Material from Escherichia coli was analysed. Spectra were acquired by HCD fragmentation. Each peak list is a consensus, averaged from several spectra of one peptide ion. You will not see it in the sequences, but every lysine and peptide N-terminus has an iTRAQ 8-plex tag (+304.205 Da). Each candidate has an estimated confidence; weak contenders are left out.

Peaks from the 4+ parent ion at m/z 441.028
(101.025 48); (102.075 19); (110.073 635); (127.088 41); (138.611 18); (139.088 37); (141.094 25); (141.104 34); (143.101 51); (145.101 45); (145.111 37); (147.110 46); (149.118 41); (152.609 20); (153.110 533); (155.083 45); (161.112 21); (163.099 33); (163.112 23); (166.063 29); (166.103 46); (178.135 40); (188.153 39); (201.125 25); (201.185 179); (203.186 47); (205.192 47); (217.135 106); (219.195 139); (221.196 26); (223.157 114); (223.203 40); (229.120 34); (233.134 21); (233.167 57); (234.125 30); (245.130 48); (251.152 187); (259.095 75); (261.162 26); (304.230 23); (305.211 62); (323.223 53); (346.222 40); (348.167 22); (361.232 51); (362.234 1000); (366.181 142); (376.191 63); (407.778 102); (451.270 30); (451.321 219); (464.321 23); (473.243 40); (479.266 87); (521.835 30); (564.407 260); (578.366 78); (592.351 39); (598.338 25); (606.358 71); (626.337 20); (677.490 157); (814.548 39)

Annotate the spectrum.
imm(H) (110.073) | int ID-28 (201.125) | int PF-28 (217.135) | int LH-28 (223.157) | int ID (229.120) | int FI-28 (233.167) | int PF (245.130) | int LH (251.152) | int FI (261.162) | cleaved tag (305.211) | b1 (362.234) | int DLH (366.181) | int FID (376.191) | y4^2 (407.778) | y1 (451.321) | y5^2 (464.321) | int PFID (473.243) | int IDLH (479.266) | y6^2 (521.835) | y2 (564.407) | b3 (606.358) | y3 (677.490) | y4 (814.548)

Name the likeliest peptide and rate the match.
* GPFIDLHLLK (confidence 99%)

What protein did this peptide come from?
Small ribosomal subunit protein uS19 (rpsS, P0A7U3), residues 8 to 17.